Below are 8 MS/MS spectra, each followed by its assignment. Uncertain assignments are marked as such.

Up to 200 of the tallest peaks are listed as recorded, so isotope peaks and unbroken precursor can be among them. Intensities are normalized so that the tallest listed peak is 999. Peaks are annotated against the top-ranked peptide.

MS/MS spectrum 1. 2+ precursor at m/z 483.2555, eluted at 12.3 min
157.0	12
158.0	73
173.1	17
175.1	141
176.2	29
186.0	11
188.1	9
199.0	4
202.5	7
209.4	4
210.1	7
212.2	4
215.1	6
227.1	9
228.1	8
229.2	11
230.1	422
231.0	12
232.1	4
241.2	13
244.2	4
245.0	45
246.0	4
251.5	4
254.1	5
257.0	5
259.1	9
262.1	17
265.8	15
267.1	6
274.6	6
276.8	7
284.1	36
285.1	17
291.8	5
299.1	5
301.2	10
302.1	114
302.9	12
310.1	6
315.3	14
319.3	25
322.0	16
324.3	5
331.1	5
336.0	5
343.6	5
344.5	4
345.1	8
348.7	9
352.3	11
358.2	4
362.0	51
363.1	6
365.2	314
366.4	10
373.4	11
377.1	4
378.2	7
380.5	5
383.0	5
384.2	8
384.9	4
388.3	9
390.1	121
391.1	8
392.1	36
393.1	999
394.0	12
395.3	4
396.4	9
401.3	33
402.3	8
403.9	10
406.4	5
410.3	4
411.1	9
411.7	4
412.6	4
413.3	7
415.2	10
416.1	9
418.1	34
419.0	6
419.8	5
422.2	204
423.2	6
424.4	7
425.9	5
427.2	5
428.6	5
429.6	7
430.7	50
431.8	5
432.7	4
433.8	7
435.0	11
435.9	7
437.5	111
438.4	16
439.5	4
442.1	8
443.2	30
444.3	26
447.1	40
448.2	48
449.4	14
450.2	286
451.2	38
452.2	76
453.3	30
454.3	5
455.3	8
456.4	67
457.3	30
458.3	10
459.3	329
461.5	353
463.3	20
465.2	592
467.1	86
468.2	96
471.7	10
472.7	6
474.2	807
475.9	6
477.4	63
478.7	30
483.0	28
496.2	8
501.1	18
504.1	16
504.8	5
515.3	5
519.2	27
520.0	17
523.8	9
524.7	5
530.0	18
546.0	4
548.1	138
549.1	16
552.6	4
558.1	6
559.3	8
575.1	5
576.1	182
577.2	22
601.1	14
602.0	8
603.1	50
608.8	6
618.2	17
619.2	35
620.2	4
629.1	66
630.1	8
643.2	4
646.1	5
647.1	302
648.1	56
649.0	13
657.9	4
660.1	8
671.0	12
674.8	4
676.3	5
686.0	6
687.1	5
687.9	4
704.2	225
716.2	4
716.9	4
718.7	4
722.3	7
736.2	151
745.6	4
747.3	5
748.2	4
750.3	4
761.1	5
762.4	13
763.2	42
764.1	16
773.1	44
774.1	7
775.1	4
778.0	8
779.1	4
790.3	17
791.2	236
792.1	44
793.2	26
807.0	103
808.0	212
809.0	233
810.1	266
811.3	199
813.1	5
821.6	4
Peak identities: 175.1 = y1 +R; 418.1 = y4 +VGS; 519.2 = y5 +T; 576.1 = y6 +G; 390.1 = b1 +[+229.1629]-C[+57.0215]; 447.1 = b2 +G; 548.1 = b3 +T; 647.1 = b4 +V; 704.2 = b5 +G; 791.2 = b6 +S; 245.0 = y2-NH3; 302.1 = y3-NH3; 629.1 = b4-H2O; 773.1 = b6-H2O; 362.0 = a1; 619.2 = a4; 763.2 = a6; 474.2 = precursor-H2O²⁺; 391.1 = b1+i; 419.0 = y4+i; 549.1 = b3+i; 577.2 = y6+i; 630.1 = b4-H2O+i; 648.1 = b4+i; 774.1 = b6-H2O+i; 792.1 = b6+i
Call: [+229.1629]-C[+57.0215]GTVGSR
Certainty: 0.85
Lower-ranked matches: none of these, 0.15
Modified residues: a TMT 6/10/11-plex tag on the N-terminus and carbamidomethylation on C1
Precursor error: +0.1 ppm
Share of listed intensity explained: 29%
Organism: Mus musculus
Order taken from the database: none

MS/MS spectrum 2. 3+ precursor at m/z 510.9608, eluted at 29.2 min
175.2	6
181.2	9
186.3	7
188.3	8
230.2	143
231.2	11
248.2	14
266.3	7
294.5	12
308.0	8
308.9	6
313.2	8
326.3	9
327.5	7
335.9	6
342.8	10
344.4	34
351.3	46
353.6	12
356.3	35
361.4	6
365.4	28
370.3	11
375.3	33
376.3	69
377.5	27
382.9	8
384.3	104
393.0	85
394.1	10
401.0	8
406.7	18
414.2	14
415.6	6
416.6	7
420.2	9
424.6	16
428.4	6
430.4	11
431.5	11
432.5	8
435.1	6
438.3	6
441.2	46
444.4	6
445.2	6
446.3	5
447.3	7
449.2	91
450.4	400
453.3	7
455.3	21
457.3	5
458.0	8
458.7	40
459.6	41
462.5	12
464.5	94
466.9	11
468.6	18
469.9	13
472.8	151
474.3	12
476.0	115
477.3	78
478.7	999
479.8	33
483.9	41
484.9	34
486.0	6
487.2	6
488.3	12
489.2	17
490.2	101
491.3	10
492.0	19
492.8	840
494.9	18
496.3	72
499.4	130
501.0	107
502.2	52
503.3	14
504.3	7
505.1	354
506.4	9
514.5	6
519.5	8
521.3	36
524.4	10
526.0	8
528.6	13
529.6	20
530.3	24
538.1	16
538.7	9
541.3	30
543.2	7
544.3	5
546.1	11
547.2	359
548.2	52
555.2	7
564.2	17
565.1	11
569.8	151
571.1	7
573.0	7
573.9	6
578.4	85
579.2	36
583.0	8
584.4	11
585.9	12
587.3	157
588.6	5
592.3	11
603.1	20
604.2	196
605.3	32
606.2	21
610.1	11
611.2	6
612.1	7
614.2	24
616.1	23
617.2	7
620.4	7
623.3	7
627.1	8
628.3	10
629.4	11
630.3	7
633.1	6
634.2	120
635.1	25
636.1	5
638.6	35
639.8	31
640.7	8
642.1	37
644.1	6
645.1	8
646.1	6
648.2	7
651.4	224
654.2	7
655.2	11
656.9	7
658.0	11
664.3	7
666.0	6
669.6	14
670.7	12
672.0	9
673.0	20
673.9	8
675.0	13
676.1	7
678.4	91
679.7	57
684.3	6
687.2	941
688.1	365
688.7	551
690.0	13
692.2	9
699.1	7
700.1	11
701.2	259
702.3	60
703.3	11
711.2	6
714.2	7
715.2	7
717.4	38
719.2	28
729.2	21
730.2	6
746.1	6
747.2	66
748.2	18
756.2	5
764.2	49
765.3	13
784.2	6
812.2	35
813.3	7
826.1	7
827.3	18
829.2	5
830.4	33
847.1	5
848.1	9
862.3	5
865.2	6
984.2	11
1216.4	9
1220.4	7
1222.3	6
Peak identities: 472.8 = y4²⁺ or b6²⁺; 490.2 = y2 or b4; 578.4 = b8²⁺ or y6²⁺; 587.3 = y3 or b5; 505.1 = precursor-H2O³⁺
Call: [+42.0106]-MTTNPK[+229.1629]PNK[+229.1629]
Certainty: 0.30
Lower-ranked matches: none of these, 0.70

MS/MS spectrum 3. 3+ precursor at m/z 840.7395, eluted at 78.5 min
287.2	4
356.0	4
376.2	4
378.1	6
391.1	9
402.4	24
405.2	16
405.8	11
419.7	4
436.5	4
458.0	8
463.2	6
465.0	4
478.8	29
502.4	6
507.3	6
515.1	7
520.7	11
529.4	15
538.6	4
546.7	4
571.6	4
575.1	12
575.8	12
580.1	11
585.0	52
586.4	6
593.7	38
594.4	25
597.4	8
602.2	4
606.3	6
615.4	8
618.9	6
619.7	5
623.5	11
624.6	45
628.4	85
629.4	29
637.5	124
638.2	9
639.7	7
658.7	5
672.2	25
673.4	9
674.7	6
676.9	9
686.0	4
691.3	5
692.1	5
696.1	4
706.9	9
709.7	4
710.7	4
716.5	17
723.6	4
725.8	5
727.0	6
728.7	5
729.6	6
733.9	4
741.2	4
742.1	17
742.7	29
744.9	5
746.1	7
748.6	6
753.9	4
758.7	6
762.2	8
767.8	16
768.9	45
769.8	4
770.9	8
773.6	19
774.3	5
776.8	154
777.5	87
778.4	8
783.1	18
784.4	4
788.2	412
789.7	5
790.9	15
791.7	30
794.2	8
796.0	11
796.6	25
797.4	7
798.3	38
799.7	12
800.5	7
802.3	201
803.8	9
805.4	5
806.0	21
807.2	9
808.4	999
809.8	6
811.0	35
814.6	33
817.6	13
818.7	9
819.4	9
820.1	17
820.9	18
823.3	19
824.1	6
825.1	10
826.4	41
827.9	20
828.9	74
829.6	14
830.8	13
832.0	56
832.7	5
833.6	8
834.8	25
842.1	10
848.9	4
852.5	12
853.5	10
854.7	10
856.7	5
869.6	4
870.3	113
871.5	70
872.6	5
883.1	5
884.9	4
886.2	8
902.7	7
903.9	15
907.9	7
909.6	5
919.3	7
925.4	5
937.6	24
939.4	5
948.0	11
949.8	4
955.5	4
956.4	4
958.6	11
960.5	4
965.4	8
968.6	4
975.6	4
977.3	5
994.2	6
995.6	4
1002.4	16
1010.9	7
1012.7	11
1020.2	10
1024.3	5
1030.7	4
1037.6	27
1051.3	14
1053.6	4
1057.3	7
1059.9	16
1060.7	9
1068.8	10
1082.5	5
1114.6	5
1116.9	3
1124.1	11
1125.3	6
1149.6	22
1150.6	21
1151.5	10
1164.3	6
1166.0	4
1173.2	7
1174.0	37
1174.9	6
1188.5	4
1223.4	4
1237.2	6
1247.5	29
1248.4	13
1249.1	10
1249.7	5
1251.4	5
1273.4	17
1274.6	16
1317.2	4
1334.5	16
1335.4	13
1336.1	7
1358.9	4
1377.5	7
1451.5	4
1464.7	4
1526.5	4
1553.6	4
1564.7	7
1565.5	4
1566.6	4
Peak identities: 402.4 = y3 +QVR; 870.3 = y8; 1037.6 = y9 +S[+79.9663]; 1247.5 = y11 +PL; 624.6 = y11²⁺; 672.2 = b5; 478.8 = b7²⁺ +HF; 593.7 = b9²⁺ +TE; 637.5 = b10²⁺ +S; 1149.6 = y11-H3PO4; 628.4 = b10-H2O²⁺; 776.8 = b13-H3PO4²⁺; 808.4 = precursor-H3PO4³⁺; 834.8 = precursor-H2O³⁺; 673.4 = b5+i; 871.5 = y8+i; 1248.4 = y11+i
Call: [+229.1629]-GAQADHFTESPLS[+79.9663]PGSQVQVR
Certainty: 0.98
Modified residues: a TMT 6/10/11-plex tag on the N-terminus and phosphorylation on S13
Precursor error: -1.7 ppm
Share of listed intensity explained: 42%
Order taken from the database: G1-D5, H6-F7, T8-E9, P11-L12, P14-V18, Q19-R21

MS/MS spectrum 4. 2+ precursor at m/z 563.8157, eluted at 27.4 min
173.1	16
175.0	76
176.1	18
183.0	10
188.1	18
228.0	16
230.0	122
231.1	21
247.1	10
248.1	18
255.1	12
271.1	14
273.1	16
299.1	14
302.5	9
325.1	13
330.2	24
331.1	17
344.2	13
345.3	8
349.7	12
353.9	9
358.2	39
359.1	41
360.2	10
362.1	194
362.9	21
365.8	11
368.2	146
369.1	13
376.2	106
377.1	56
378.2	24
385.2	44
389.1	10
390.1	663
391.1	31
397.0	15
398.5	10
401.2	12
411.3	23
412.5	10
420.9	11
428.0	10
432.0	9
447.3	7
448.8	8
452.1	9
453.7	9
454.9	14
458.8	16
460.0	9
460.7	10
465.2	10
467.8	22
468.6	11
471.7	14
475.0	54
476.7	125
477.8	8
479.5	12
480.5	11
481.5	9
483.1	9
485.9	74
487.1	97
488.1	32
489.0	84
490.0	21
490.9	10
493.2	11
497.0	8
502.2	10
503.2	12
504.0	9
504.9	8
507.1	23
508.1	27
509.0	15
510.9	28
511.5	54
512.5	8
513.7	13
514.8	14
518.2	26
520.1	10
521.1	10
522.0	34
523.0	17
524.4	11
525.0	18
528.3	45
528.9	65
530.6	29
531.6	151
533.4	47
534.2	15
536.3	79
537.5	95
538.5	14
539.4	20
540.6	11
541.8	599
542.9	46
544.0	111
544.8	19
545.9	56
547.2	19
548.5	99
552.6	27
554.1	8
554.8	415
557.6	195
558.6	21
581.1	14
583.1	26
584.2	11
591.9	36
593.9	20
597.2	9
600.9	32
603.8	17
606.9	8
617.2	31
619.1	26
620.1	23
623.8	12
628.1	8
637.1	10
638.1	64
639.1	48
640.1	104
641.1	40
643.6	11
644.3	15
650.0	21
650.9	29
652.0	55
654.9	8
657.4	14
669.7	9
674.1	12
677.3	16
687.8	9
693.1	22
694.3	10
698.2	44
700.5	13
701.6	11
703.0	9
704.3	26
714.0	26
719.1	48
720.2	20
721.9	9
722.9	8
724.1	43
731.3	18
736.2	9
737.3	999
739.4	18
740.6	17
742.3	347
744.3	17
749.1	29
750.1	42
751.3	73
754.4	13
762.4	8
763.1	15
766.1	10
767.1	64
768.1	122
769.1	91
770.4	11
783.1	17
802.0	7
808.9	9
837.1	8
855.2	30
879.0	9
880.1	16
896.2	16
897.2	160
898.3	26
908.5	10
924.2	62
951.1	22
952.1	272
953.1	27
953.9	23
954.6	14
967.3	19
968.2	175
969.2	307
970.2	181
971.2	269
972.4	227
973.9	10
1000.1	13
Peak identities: 175.0 = y1 +R; 385.2 = y3 +PL; 640.1 = y6 +GPT; 737.3 = y7 +P; 390.1 = b1 +[+229.1629]-C[+57.0215]; 487.1 = b2 +P; 544.0 = b3 +G; 742.3 = b5 +PT; 952.1 = b7 +PL; 368.2 = y3-NH3; 362.1 = a1; 554.8 = precursor-H2O²⁺; 369.1 = y3-NH3+i; 391.1 = b1+i; 488.1 = b2+i; 544.8 = b3+i; 953.1 = b7+i
Call: [+229.1629]-C[+57.0215]PGPTPLR
Certainty: 0.75
Lower-ranked matches: none of these, 0.25

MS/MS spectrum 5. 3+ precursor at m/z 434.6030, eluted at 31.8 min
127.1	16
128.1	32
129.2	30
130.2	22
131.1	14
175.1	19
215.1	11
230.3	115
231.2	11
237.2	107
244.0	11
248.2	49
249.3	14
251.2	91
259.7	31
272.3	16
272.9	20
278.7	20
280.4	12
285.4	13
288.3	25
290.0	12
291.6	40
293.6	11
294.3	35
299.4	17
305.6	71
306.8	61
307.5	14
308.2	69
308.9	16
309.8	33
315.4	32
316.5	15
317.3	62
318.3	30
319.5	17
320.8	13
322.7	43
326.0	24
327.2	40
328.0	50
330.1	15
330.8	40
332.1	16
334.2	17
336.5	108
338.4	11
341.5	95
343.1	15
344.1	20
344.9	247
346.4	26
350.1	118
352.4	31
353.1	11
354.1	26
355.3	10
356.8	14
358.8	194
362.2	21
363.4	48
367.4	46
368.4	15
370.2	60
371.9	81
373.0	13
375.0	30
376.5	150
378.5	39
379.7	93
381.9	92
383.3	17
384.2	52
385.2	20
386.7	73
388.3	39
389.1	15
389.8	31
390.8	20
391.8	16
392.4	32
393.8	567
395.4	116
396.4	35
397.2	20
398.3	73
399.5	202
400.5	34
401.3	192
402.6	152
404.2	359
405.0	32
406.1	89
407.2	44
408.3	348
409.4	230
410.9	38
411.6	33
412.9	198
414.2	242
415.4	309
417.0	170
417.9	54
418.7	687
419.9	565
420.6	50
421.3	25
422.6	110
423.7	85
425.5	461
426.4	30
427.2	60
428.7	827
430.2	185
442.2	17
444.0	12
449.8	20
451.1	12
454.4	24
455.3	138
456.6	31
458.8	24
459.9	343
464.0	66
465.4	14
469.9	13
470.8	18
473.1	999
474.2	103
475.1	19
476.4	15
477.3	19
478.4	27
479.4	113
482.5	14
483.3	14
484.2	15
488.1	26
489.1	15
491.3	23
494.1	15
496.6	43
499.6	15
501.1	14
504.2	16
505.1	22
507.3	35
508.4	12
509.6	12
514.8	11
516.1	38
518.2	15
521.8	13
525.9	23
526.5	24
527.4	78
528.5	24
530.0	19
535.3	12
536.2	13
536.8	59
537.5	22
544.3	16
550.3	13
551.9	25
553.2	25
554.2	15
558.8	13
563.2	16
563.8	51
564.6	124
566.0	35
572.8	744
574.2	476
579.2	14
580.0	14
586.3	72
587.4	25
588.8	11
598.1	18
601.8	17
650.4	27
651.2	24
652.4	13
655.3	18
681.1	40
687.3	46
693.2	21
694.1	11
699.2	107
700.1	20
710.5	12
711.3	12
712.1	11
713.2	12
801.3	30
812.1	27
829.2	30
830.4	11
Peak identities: 237.2 = y2²⁺ +PK[+229.1629]; 586.3 = y3 +L; 687.3 = y4 +T; 801.3 = y5 +N; 401.3 = y5²⁺; 479.4 = y6²⁺ +R; 344.9 = b1 +[+229.1629]-D; 251.2 = b2²⁺ +R; 358.8 = b4²⁺ +NT; 829.2 = b5 +L; 415.4 = b5²⁺; 406.1 = b5-H2O²⁺; 473.1 = y2 or a2; 428.7 = precursor-H2O³⁺; 587.4 = y3+i; 830.4 = b5+i
Call: [+229.1629]-DRNTLPK[+229.1629]
Certainty: 0.65
Lower-ranked matches: none of these, 0.35

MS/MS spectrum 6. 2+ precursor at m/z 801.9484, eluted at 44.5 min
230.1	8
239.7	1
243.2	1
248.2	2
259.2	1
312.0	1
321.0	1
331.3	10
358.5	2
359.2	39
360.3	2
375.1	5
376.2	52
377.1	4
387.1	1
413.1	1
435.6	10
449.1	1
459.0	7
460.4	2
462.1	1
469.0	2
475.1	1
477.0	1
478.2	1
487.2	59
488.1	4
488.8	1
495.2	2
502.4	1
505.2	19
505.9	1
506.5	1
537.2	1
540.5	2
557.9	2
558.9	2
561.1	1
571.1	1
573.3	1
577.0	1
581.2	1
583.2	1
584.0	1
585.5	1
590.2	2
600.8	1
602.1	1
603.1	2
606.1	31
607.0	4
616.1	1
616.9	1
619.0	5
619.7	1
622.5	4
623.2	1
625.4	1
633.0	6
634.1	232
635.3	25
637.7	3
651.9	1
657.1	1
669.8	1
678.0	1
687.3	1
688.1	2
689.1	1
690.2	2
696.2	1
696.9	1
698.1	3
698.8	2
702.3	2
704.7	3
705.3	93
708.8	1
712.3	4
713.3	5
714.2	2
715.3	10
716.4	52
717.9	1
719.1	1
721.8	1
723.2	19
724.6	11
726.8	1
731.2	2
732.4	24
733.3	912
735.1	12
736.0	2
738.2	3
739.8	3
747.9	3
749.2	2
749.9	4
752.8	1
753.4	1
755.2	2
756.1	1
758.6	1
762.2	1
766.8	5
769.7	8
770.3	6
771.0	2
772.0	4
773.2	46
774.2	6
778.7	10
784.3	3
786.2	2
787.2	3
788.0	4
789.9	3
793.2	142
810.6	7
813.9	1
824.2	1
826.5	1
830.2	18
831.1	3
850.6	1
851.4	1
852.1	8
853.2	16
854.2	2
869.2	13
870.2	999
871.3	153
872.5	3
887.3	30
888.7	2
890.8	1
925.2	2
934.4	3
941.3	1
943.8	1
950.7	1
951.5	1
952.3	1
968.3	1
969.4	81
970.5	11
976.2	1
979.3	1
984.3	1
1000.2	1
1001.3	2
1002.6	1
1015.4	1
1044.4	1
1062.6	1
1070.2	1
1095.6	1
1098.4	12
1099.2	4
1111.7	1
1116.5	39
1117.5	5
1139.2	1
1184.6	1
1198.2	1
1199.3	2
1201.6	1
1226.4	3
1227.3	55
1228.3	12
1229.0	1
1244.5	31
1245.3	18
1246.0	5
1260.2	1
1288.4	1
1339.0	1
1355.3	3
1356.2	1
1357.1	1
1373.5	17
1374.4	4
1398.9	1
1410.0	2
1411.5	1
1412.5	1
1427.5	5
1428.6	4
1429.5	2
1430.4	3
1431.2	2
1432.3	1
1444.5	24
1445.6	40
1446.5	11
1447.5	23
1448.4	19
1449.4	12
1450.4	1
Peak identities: no assignments
Call: none found

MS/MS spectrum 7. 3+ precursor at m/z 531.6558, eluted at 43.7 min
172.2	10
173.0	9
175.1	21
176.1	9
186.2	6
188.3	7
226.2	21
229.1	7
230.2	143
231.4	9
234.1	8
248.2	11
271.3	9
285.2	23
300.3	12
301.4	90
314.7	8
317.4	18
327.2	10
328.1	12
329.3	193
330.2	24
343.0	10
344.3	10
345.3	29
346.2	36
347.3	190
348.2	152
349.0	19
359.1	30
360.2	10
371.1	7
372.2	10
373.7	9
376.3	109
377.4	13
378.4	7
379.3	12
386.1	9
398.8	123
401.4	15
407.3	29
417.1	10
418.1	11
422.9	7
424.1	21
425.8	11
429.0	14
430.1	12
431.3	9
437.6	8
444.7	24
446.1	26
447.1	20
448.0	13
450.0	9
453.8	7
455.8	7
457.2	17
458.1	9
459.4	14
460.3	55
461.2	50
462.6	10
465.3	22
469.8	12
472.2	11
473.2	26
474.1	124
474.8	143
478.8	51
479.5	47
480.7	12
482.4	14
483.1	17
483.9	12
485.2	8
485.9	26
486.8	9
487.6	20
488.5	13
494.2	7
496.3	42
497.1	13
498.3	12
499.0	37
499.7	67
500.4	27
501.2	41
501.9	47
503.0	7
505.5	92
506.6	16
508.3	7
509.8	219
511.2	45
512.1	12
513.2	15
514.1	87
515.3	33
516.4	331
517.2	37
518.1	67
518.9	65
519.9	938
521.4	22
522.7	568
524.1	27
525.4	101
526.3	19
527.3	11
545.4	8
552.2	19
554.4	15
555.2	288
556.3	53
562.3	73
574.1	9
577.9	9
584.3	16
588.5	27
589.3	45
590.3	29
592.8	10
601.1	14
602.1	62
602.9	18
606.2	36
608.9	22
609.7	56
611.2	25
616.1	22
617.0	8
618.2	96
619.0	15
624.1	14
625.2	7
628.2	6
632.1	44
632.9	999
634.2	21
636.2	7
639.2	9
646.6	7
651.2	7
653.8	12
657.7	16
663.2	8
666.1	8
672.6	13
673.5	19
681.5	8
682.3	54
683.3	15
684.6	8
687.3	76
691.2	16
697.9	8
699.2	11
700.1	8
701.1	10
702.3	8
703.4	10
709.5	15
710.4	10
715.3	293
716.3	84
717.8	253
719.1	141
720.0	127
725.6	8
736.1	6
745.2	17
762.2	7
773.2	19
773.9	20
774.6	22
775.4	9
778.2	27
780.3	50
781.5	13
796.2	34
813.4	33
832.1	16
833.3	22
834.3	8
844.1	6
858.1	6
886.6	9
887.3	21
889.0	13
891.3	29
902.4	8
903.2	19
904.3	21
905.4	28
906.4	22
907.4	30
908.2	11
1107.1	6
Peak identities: 376.3 = y1 +K[+229.1629]; 813.4 = y5; 407.3 = y5²⁺; 519.9 = y7²⁺ +PQ; 632.9 = y9²⁺ +PE; 329.3 = b1 +[+229.1629]-V; 555.2 = b3 +PE; 780.3 = b5 +PQ; 522.7 = b8-H2O²⁺; 301.4 = a1 or y3-H2O²⁺; 377.4 = y1+i; 556.3 = b3+i; 781.5 = b5+i
Call: [+229.1629]-VPEPQPPSRK[+229.1629]
Certainty: 0.70
Lower-ranked matches: none of these, 0.30

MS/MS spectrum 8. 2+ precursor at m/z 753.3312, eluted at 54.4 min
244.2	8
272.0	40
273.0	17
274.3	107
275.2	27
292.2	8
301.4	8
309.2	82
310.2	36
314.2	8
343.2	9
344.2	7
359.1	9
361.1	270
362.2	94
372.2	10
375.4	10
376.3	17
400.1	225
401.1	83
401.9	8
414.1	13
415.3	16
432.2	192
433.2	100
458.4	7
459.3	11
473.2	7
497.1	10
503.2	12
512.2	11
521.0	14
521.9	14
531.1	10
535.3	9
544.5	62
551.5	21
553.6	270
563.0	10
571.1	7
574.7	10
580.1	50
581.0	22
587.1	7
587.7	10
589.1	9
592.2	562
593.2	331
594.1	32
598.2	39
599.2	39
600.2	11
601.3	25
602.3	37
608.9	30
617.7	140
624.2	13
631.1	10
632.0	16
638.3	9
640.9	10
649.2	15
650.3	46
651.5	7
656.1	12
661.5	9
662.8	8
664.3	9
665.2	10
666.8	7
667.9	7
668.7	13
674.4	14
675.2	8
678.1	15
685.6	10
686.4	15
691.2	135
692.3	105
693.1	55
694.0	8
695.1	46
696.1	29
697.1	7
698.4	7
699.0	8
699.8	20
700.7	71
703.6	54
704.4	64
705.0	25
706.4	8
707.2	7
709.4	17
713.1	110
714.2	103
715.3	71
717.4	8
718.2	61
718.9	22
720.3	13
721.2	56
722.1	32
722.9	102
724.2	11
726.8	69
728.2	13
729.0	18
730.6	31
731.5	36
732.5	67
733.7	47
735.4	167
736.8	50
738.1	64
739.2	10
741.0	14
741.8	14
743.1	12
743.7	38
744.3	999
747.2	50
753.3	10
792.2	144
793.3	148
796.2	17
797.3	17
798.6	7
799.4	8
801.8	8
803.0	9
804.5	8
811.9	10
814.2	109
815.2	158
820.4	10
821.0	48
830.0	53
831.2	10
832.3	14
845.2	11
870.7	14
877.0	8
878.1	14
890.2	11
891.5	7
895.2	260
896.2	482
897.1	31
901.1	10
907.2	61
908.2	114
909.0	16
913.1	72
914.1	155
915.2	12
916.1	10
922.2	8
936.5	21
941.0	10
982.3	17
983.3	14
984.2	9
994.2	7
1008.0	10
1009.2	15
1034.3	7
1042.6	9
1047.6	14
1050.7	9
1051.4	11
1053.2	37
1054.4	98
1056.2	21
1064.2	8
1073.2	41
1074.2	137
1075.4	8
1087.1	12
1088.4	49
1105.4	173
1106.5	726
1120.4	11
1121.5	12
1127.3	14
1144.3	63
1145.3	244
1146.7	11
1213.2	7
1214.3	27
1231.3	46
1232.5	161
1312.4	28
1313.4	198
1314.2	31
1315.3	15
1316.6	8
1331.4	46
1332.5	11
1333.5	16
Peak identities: no assignments
Call: unknown

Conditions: Source species: Mus musculus. Protease: trypsin. Ions fragmented via CID. Fragment masses are of low resolution, good to about 0.5 m/z.